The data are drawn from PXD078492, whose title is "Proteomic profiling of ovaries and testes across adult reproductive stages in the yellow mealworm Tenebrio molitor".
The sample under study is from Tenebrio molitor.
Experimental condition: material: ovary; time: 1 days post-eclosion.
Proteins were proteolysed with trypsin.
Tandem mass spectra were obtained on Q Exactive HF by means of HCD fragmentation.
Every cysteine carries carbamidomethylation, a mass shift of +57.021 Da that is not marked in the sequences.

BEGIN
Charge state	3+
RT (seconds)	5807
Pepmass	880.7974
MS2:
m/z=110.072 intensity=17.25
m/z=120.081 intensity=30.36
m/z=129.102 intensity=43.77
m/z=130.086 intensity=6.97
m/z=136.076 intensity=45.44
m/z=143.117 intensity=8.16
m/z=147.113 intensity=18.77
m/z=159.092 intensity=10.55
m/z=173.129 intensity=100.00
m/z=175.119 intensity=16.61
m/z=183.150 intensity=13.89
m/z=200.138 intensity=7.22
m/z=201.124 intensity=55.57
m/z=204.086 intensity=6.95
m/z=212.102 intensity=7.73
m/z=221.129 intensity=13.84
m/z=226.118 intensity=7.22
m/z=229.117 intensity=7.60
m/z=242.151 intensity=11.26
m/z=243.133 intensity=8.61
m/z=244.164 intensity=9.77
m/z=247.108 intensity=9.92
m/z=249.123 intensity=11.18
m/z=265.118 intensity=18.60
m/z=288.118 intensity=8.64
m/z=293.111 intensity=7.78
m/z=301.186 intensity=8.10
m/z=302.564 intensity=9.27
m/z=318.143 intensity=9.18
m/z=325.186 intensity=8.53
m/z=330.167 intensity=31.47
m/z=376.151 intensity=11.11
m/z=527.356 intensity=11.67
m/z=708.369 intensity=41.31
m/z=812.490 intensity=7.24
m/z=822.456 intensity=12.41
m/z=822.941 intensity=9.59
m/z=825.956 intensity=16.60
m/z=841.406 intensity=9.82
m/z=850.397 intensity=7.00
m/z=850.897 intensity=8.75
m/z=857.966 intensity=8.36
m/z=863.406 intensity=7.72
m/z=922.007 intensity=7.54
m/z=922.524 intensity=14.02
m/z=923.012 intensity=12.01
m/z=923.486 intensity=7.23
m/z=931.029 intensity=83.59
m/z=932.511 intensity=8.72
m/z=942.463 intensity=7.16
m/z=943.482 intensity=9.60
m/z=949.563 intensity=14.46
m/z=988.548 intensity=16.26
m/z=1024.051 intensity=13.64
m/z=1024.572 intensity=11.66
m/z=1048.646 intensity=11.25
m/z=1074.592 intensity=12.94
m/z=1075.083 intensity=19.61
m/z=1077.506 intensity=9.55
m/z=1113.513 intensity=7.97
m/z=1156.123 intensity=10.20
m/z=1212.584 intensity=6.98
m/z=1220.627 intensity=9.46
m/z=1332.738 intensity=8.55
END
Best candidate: TVEYTADPINGFNAVVHREPLVAK - moderate, 80%; TVEYTADPLNGFNAVVHREPLVAK - very low, 15%
Fragment annotation for the first candidate:
mz,ion
110.072,imm H
120.081,imm F
129.102,y1-H2O
130.086,y1-NH3
136.076,imm Y
147.113,y1
173.129,a2
200.138,y2-H2O
201.124,b2
229.117,int VE
247.108,int YT-H2O
265.118,int YT
288.118,int TAD
325.186,int PIN
330.167,b3
527.356,y5
812.490,y7
825.956,y15++
922.007,y17-H2O++
922.524,y17-NH3++
931.029,y17++
949.563,y8
988.548,y18++
1024.051,y19++
1048.646,y9
1074.592,y20++
1156.123,y21++
1220.627,y22++